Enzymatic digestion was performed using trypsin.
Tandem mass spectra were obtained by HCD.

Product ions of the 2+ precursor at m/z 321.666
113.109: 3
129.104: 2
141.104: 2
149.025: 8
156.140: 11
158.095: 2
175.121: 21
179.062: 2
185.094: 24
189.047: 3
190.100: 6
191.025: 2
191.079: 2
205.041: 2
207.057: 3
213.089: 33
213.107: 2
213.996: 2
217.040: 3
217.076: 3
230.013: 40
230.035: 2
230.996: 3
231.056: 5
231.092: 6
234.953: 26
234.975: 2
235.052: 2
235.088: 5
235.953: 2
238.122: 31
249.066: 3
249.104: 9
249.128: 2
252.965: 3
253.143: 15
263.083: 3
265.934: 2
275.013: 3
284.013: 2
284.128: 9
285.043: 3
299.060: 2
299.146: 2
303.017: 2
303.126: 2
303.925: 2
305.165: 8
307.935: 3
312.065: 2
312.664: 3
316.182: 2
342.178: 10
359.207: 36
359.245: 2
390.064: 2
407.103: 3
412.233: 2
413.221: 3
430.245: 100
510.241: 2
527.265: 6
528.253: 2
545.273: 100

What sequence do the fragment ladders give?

The 2+ precursor ion, m/z 321.666, has neutral mass 641.317 Da.

The y series is read from the C-terminus and starts from water plus a proton (19.018):
y1 175.121: +156.103 = R
y3 359.207: +184.086 = possibly P + S
y4 430.245: +71.038 = A
y5 545.273: +115.028 = D
Taking the last y ion from MH+ leaves 97.05 = P

b-ion ladder, read starting at the N-terminus, from a single proton (1.007):
b2 213.089: +212.082 = possibly D + P
b3 284.128: +71.039 = A
From: last b ion; to: whole peptide (MH+ - H2O); difference: 340.19 = unidentified residues

Combined: PDA(184.086 Da)R. These steps give only the mass of each gap.

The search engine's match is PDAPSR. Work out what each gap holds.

184.086 Da is PS, whose residues add up to 184.085.
Its calculated mass is 641.313 Da, and the precursor gives 641.317.

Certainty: strong
Explained peaks:
- y(1)-NH3, 158.10
- y(1), 175.12
- a(2), 185.09
- b(2), 213.09
- b(3), 284.13
- precursor-H2O²⁺, 312.66
- y(3)-NH3, 342.18
- y(3), 359.21
- y(4)-H2O, 412.23
- y(4)-NH3, 413.22
- y(4), 430.25
- y(5)-H2O, 527.27
- y(5), 545.27